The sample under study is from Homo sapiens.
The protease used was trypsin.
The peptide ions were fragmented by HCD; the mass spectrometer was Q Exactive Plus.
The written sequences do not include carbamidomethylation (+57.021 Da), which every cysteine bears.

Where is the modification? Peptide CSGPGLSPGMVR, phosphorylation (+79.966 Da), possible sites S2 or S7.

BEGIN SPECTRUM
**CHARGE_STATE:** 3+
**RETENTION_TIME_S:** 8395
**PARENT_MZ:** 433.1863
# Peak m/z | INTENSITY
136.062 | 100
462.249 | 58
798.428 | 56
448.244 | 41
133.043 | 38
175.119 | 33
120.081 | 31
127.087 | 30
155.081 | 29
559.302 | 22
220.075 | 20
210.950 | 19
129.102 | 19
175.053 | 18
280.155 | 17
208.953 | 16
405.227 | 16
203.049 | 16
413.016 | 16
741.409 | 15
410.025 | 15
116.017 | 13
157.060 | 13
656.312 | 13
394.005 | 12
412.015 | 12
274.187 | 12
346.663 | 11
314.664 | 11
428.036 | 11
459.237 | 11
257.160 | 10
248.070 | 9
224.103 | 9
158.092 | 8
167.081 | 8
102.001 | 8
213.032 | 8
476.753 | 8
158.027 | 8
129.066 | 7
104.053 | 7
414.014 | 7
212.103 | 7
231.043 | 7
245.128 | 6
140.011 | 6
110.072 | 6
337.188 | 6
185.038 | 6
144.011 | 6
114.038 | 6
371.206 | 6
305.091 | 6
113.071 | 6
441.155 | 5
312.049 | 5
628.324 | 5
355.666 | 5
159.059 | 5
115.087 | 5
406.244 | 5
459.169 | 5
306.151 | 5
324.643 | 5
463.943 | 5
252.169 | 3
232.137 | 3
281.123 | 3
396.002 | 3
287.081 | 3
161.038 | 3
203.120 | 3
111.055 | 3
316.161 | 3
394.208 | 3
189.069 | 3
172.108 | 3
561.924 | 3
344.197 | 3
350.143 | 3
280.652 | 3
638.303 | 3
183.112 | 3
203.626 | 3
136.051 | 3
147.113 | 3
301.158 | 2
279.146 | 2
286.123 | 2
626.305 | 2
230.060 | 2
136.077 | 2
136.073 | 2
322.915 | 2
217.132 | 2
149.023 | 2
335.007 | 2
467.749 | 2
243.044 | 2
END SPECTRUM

The modification resides on S7; written in full, CSGPGLS(+79.97)PGMVR. b2 at 248.070, b3 at 305.091 and b5 at 459.169 will fit S7 but will not fit S2.

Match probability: 0.99
Peak labels: immonium M at 104.053 | a1 at 133.043 | y1-NH3 at 158.092 | y1 at 175.119 | y3++ at 203.120 | int. GPG at 212.103 | a2 at 220.075 | b2-H2O at 230.060 | b2 at 248.070 | y2-NH3 at 257.160 | y2 at 274.187 | y5++ at 280.155 | int. PGM at 286.123 | b3-H2O at 287.081 | b3 at 305.091 | y6-H3PO4++ at 314.664 | y7-H3PO4++ at 371.206 | y3 at 405.227 | b5-H2O at 441.155 | y9-H3PO4++ at 448.244 | b5 at 459.169 | y4 at 462.249 | y10-H3PO4++ at 476.753 | y5 at 559.302 | y6-H3PO4 at 628.324 | y7-H3PO4 at 741.409 | y8-H3PO4 at 798.428